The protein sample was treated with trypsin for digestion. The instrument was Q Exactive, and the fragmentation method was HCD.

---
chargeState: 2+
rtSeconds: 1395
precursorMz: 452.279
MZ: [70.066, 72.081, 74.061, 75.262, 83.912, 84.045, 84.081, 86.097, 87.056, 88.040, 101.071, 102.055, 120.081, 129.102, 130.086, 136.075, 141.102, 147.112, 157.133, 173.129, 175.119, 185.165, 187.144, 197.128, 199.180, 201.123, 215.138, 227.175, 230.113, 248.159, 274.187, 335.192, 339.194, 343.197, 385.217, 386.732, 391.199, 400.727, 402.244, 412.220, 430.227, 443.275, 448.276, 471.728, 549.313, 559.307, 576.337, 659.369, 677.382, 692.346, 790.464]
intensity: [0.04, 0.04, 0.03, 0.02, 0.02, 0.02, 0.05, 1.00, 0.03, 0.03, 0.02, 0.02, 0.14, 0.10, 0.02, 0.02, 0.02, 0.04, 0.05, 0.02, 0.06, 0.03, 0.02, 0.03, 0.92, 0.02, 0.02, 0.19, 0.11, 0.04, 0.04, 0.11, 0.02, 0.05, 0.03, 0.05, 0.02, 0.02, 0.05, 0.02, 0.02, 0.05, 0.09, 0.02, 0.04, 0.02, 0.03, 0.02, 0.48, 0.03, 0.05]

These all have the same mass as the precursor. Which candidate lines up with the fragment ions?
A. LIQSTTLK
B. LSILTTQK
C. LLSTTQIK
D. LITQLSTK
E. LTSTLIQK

Answer: D
Ion types: b and y; matched: 6 for A, 3 for B, 5 for C, 9 for D and 3 for E.

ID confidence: 0.99
Assignments: {"Imm-T": 74.061, "Imm-Q-NH3": 84.045, "Imm-K-NH3": 84.081, "Imm-L/I": 86.097, "Imm-Q": 101.071, "y1-H2O": 129.102, "y1-NH3": 130.086, "y1": 147.112, "LS-CO internal": 173.129, "IT-CO internal": 187.144, "IT-H2O internal": 197.128, "a2": 199.180, "LS internal": 201.123, "IT internal": 215.138, "b2": 227.175, "TQ internal": 230.113, "y2": 248.159, "y3": 335.192, "y6 2+": 339.194, "ITQ internal": 343.197, "y7-H2O 2+": 386.732, "TQLS internal": 430.227, "prec-H2O 2+": 443.275, "y4": 448.276, "y5-NH3": 559.307, "y5": 576.337, "y6-H2O": 659.369, "y6": 677.382, "y7": 790.464}